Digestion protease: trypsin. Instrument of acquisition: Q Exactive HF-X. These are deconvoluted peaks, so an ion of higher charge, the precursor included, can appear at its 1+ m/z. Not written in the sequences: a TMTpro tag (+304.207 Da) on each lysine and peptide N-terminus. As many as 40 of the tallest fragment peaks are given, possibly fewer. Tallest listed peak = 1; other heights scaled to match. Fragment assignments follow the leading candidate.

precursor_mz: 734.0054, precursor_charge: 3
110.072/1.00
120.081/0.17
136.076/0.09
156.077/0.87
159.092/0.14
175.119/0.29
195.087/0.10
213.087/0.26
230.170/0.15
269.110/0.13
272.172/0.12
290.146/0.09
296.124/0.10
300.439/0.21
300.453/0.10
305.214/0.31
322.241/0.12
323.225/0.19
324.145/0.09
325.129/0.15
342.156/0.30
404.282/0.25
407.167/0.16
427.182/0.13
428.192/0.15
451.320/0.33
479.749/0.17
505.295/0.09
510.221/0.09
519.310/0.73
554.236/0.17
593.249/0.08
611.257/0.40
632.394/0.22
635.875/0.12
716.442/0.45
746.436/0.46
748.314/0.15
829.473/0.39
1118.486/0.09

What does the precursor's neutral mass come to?
A neutral mass of 2198.994 Da follows from (m/z − 1.00728) × 3.

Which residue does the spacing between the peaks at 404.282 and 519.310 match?
Gap: 115.028 | Match: aspartate (D) | Residue mass: 115.027

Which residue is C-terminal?
Histidine, written H.

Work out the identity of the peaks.
mz,ion
110.072,immonium H
156.077,y1
519.310,b2
746.436,b4
611.257,y5
829.473,b5-H3PO4
305.214,whole tag
342.156,y2
213.087,internal-PD
404.282,b1
632.394,b3
554.236,y4
407.167,internal-HGPD
748.314,y6
159.092,immonium W
427.182,internal-PDVD
195.087,internal-HG
324.145,y2-H2O
593.249,y5-H2O

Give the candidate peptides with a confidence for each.
VDINT[+79.9663]PDVDVHGPDWH
Posterior probability: 99%